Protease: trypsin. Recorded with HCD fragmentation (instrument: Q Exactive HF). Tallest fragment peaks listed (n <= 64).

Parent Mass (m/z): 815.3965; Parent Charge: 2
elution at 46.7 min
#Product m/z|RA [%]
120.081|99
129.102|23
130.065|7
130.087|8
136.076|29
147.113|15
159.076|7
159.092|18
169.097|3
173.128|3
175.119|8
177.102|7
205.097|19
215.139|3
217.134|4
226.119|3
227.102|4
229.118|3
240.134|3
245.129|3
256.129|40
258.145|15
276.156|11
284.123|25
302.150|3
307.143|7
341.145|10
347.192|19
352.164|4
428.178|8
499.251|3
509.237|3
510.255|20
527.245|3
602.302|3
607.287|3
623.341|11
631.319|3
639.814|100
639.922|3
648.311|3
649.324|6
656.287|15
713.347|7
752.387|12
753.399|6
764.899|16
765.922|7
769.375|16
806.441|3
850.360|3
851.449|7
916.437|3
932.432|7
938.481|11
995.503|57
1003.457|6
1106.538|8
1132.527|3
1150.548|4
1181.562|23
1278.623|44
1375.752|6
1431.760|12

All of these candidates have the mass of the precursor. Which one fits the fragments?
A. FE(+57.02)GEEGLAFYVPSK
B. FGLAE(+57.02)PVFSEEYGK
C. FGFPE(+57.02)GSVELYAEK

The answer is C.

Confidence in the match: 90%
Annotated peaks:
| m/z | ion |
|---|---|
| 639.81 | y11²⁺ |
| 120.08 | immonium F |
| 995.50 | y9 |
| 1278.62 | y11 |
| 256.13 | internal PE(+57.02)-CO |
| 136.08 | immonium Y |
| 284.12 | internal PE(+57.02) |
| 129.10 | y1-H2O |
| 1181.56 | y10 |
| 510.26 | y4 |
| 347.19 | y3 |
| 205.10 | b2 |
| 656.29 | internal PE(+57.02)GSVE |
| 147.11 | y1 |
| 258.15 | y2-H2O |
| 752.39 | y6 |
| 623.34 | y5 |
| 276.16 | y2 |
| 938.48 | y8 |
| 341.15 | internal PE(+57.02)G |
| 428.18 | internal PE(+57.02)GS |
| 130.09 | y1-NH3 |
| 177.10 | a2 |
| 851.45 | y7 |
| 713.35 | y12²⁺ |
| 217.13 | internal FP-CO |
| 352.16 | b3 |
| 527.25 | internal PE(+57.02)GSV |
| 245.13 | internal FP |
| 302.15 | internal GFP |
| 229.12 | internal VE |